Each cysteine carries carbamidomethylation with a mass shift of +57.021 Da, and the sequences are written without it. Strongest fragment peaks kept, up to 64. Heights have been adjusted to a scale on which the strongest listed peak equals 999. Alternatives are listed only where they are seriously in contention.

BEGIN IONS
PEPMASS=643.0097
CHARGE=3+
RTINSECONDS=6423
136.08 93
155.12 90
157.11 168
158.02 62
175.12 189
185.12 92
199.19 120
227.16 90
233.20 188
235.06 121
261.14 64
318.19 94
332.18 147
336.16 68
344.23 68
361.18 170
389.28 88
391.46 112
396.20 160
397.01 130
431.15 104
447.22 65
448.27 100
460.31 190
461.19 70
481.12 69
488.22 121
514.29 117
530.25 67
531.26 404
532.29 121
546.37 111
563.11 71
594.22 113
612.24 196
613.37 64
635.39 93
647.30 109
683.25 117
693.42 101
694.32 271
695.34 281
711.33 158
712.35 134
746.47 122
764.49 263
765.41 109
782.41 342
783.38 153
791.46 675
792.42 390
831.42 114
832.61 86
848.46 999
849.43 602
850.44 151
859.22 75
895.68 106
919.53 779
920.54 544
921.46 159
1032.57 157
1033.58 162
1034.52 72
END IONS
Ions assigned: y1 +R 175.12, y2 +W 361.18, y3 +V 460.31, y4 +A 531.26, y5 +Y 694.32, y6 +P 791.46, y6^2 396.20, y7 +G 848.46, y8 +A 919.53, y9 +I 1032.57, b2 +M[Oxidation]S 235.06, b3 +T 336.16, b5 +YL 612.24, b6 +V 711.33, b7 +A 782.41, b8^2 +L 448.27, y1-18 157.11, y2-17 344.23, y4-17 514.29, y7-17 831.42, b3-18 318.19, b4-18 481.12, b5-18 594.22, b6-18 693.42, immonium Y 136.08, y3 isotope 461.19, y4 isotope 532.29, b5 isotope 613.37, b7 isotope 783.38, y6 isotope 792.42, y7 isotope 849.43, y8 isotope 920.54
Likeliest peptide: M[Oxidation]STYLVALIAGPYAVWR (high, 99%)
Bond coverage: 14 of 16 | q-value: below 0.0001 | From protein: Aminopeptidase N (MSMEI_4573, I7FI17) | Position in protein: 189-205 | Protein's organism: Mycolicibacterium smegmatis | Order not fixed by the main ion series: M1-S2, Y4-L5

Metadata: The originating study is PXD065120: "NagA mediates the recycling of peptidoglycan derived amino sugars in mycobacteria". Sample origin: Mycolicibacterium smegmatis. Digestion enzyme: trypsin. MS/MS acquired on Orbitrap Fusion. Fragments were measured at unit resolution, so match them within 0.5 m/z.